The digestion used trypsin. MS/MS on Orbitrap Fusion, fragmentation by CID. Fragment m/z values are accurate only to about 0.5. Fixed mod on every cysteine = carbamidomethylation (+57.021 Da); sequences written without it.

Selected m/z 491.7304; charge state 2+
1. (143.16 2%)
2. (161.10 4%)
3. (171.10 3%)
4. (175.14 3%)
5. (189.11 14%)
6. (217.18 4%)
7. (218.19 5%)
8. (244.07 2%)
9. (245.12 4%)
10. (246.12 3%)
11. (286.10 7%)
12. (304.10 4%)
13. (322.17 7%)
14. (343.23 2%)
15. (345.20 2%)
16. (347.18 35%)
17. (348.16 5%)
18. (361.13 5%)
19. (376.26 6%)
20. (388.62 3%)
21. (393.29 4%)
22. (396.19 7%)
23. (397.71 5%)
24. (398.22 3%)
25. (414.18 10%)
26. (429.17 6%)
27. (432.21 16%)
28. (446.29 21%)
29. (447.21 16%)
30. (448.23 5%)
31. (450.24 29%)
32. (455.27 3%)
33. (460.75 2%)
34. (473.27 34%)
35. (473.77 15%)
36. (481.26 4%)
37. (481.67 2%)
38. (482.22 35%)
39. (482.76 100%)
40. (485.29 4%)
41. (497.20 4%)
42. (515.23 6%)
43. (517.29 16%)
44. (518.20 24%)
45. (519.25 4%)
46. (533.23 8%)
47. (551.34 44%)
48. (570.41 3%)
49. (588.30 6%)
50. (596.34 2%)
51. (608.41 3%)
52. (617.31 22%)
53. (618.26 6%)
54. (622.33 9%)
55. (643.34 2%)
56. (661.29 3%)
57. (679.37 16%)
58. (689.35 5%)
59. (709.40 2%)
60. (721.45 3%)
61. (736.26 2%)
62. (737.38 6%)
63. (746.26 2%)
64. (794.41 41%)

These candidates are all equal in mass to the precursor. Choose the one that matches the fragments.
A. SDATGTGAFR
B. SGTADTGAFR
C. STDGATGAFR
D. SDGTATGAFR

C: STDGATGAFR.

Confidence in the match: near certain
Fragment annotation:
- 161.10: a(2)
- 171.10: b(2)-18
- 175.14: y(1)
- 189.11: b(2)
- 286.10: b(3)-18
- 304.10: b(3)
- 322.17: y(2)
- 343.23: b(4)-18
- 361.13: b(4)
- 376.26: y(3)-17
- 393.29: y(3)
- 414.18: b(5)-18
- 432.21: b(5)
- 450.24: y(4)
- 482.76: prec-18(2+)
- 515.23: b(6)-18
- 533.23: b(6)
- 551.34: y(5)
- 622.33: y(6)
- 643.34: b(8)-18
- 661.29: b(8)
- 679.37: y(7)
- 794.41: y(8)